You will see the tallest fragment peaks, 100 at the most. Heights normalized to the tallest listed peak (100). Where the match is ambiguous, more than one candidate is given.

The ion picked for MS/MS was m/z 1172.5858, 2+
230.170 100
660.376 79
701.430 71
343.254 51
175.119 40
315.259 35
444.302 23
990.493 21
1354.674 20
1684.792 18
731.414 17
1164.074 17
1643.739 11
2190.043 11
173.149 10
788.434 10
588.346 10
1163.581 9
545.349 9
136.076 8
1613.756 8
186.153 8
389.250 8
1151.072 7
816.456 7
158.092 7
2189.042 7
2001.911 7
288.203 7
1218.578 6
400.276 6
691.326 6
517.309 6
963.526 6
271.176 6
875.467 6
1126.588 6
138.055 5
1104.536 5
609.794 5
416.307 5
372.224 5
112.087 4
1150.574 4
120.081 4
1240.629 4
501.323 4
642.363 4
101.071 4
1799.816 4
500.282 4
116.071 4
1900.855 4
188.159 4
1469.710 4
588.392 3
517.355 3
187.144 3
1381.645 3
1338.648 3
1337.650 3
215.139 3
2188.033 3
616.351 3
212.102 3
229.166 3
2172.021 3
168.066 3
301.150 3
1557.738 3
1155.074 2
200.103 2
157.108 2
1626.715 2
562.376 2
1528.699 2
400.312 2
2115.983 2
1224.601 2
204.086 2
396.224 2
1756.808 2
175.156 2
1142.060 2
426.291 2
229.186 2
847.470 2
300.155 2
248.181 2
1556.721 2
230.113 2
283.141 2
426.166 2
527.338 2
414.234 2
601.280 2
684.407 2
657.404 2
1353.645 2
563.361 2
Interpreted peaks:
  175.119 y1 +R
  288.203 y2 +L
  389.250 y3 +T
  517.309 y4 +Q
  588.346 y5 +A
  701.430 y6 +L
  816.456 y7 +D
  963.526 y8 +F
  1126.588 y9 +Y
  1240.629 y10 +N
  1354.674 y11 +N
  1469.710 y12 +D
  1556.721 y13 +S
  1613.756 y14 +G
  1684.792 y15 +A
  1799.816 y16 +D
  1900.855 y17 +T
  2001.911 y18 +T
  343.254 b1 +[+229.1629]-L
  444.302 b2 +T
  545.349 b3 +T
  660.376 b4 +D
  731.414 b5 +A
  788.434 b6 +G
  875.467 b7 +S
  990.493 b8 +D
  1104.536 b9 +N
  1218.578 b10 +N
  1381.645 b11 +Y
  1528.699 b12 +F
  1643.739 b13 +D
  1756.808 b14 +L
  157.108 y1-H2O
  158.092 y1-NH3
  271.176 y2-NH3
  372.224 y3-NH3
  500.282 y4-NH3
  684.407 y6-NH3
  1337.650 y11-NH3
  426.291 b2-H2O
  527.338 b3-H2O
  642.363 b4-H2O
  1626.715 b13-NH3
  315.259 a1
  416.307 a2
  517.355 a3
  847.470 a7
  1353.645 a11
  1163.581 parent-H2O^2
  1164.074 parent-NH3^2
  187.144 TL-CO internal
  200.103 AQ internal
  212.102 QT-H2O internal
  215.139 TL internal
  230.113 QT internal
  283.141 AQT-H2O internal
  300.155 DLA internal
  301.150 AQT internal
  414.234 LAQT internal
  426.166 YFD internal
  101.071 Imm-Q
  112.087 Imm-R-NH3
  120.081 Imm-F
  136.076 Imm-Y
  230.170 tag ion
  1338.648 y11-NH3 13C
Sequence: [+229.1629]-LTTDAGSDNNYFDLAQTLR
Probability correct: 99%
Mods: a TMT 6/10/11-plex tag on the N-terminus | Elemental formula: C98[13C]4H159N26[15N]O36 | Share of listed intensity explained: 85% | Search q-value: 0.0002 | Neutral mass: 2343.157 Da | Residues the ladder does not order: none

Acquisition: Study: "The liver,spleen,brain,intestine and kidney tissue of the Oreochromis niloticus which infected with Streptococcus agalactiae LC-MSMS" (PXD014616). organism=Oreochromis niloticus niloticus. Tissue lysis in urea/SDS, reduction, alkylation, trypsin digestion, TMT labelling, pooling, high-pH reversed-phase fractionation, then nanoLC C18 with Q Exactive MS/MS (m/z 350-1300). Sample conditions: fraction: 10. Proteolysis: trypsin. Measured on Q Exactive (HCD).